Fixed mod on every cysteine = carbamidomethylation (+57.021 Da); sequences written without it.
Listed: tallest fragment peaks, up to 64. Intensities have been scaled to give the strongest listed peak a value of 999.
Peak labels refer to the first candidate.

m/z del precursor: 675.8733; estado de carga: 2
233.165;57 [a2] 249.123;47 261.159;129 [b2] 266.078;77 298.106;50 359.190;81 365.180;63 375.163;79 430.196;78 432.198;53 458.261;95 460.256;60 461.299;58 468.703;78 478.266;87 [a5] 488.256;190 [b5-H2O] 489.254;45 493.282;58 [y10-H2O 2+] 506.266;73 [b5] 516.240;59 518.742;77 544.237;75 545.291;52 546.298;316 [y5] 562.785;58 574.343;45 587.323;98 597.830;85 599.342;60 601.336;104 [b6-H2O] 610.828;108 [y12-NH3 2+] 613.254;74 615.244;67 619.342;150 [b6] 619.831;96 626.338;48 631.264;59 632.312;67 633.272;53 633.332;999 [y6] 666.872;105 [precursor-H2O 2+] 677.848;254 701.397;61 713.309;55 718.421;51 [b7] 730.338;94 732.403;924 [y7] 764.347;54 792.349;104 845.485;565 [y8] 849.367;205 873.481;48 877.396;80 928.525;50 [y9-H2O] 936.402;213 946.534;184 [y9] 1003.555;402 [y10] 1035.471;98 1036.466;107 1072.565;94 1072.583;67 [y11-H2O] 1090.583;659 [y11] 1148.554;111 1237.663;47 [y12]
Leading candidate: IFSGTIVSGTNVR
How sure: firm
Mass error: +1.3 ppm; Cleavages seen: 8 of 12; Precursor neutral mass: 1349.732 Da

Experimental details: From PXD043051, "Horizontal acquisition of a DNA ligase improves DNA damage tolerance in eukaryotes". Sample species: Adineta vaga. Sample conditions: material: whole animal soluble protein extract. Proteolysis: trypsin. MS used: timsTOF Pro.